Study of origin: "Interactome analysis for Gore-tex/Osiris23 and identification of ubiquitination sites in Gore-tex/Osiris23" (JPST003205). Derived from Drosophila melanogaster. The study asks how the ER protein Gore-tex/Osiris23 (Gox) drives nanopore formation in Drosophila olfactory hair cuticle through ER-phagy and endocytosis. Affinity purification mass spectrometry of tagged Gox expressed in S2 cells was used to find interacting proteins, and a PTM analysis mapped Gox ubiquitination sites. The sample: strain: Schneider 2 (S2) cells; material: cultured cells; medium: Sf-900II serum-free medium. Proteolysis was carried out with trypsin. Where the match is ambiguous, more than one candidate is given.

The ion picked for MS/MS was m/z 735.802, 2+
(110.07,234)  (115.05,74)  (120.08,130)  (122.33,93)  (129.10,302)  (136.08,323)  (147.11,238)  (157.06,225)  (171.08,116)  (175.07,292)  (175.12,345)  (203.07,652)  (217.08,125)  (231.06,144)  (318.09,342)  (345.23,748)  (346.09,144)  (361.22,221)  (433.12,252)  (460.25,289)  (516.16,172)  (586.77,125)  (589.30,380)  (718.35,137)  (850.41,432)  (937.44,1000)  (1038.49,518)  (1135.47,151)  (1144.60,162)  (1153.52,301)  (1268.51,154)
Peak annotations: 175.12 is y1+, 345.23 is y3+, 460.25 is y4+, 589.30 is y5+, 850.41 is y7+, 937.44 is y8+, 1038.49 is y9+, 1153.52 is y10+, 203.07 is b2+, 318.09 is b3+, 433.12 is b4+, 718.35 is y6-H2O+, 516.16 is b5-H2O+, 175.07 is a2+, 217.08 is internal DT, 231.06 is internal DD, 346.09 is internal DDD, 120.08 is imm F
Suggested sequence: SDDDTSNFEDGIR (very high)
Modified residues: none | Chemical formula: C58H87N17O28 | Monoisotopic mass: 1469.5906 Da | Matched intensity: 73% | Backbone bonds with an ion: 9 of 12 | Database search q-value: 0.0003 | Source protein: non-specific serine/threonine protein kinase (sti, M9PI41) | Taxon: Drosophila melanogaster | Neutral mass: 1469.589 Da | Residues whose order the peaks leave open: S1-D2, N7-F8, G11-I12